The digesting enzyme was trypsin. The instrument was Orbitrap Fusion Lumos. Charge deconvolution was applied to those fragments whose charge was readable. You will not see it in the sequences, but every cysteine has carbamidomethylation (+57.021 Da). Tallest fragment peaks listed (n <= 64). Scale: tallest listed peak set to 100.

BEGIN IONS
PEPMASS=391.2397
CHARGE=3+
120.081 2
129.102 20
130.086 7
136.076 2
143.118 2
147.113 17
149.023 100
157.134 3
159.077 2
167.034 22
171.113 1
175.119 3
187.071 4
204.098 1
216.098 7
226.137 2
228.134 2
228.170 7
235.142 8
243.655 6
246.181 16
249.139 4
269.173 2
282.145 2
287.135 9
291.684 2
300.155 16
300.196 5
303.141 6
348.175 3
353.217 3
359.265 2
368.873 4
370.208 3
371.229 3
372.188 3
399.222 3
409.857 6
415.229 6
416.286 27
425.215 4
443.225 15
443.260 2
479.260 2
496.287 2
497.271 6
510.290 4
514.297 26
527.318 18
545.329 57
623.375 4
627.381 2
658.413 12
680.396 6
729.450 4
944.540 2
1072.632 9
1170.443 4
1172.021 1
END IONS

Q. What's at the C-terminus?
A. The residue is lysine (K).

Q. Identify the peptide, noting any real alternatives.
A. VKSQAIEGLVK
Probability: 99%
Lower-ranked matches: nothing close

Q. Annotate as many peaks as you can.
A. y1 (147.113) | y2 (246.181) | y3 (359.265) | y4 (416.286) | y5 (545.329) | y6 (658.413) | y7 (729.450) | y9 (944.540) | y10 (1072.632) | b2 (228.170) | b4 (443.260) | b5 (514.297) | b6 (627.381) | y1-18 (129.102) | y1-17 (130.086) | y5-18 (527.318) | b5-18 (496.287) | b5-17 (497.271) | b5-17^2 (249.139) | internal-GL-28 (143.118) | internal-EG-28 (159.077) | internal-GL (171.113) | internal-EG (187.071) | internal-SQ (216.098) | internal-IEG-18 (282.145) | internal-SQA (287.135) | internal-IEG (300.155) | internal-EGLV (399.222) | internal-KSQA (415.229)

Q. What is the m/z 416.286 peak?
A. For m/z 416.286, the assignment is y4: the last 4 residues (GLVK), charge 1+.

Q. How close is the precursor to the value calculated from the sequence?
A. Since the calculated m/z is 391.2397, the error works out to 0.0 ppm.

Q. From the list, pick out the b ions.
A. b2, b4, b5 and b6.

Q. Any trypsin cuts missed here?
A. 1; cleavage was missed after K2.